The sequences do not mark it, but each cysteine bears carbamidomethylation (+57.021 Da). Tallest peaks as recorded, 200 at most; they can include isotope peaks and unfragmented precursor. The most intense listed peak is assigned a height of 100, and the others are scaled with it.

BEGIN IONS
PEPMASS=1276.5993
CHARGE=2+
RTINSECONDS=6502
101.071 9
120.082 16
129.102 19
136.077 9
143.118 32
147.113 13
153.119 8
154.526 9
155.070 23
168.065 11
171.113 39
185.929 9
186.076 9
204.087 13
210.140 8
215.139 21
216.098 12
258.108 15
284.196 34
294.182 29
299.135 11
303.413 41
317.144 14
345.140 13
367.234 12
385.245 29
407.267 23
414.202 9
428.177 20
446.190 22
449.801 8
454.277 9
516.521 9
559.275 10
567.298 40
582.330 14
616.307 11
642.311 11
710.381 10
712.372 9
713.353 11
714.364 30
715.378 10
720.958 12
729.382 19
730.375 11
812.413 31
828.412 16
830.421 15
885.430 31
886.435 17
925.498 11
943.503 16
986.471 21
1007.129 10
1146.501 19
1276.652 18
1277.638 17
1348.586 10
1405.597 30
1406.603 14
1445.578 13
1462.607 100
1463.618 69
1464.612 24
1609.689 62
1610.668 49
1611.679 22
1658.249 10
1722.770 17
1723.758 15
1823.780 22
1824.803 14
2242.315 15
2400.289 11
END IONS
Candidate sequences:
* AVLTSQETLFGGSDCTGNFCLFK, firm
Modifications: only the fixed ones
Bonds covered: 18 of 22
Protein match: Serotransferrin (Tf, Q921I1)
Protein's organism: Mus musculus
Stretches of unproven order: A1-V2, S5-E7, S13-D14
Ions assigned: 101.071 = immonium Q, 120.082 = immonium F, 129.102 = y1-18, 143.118 = a2, 147.113 = y1, 171.113 = b2, 215.139 = int. LT, 216.098 = int. SQ, 258.108 = int. QE, 284.196 = b3, 294.182 = y2, 299.135 = int. TSQ-18, 317.144 = int. TSQ, 345.140 = int. SQE, 367.234 = b4-18, 385.245 = b4, 407.267 = y3, 446.190 = int. TSQE, 567.298 = y4, 582.330 = b6-18, 714.364 = y5, 729.382 = b7, 812.413 = b8-18, 828.412 = y6, 830.421 = b8, 885.430 = y7, 886.435 = y7 M+1, 925.498 = b9-18, 943.503 = b9, 986.471 = y8, 1146.501 = y9, 1348.586 = y11, 1405.597 = y12, 1406.603 = y12 M+1, 1445.578 = y13-17, 1462.607 = y13, 1463.618 = y13 M+1, 1464.612 = y13 M+2, 1609.689 = y14, 1722.770 = y15, 1823.780 = y16

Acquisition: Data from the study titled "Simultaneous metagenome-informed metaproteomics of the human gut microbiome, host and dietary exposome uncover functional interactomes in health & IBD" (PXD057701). Species in the dataset: Homo sapiens and Mus musculus. Proteins were digested with trypsin. Ions fragmented via HCD.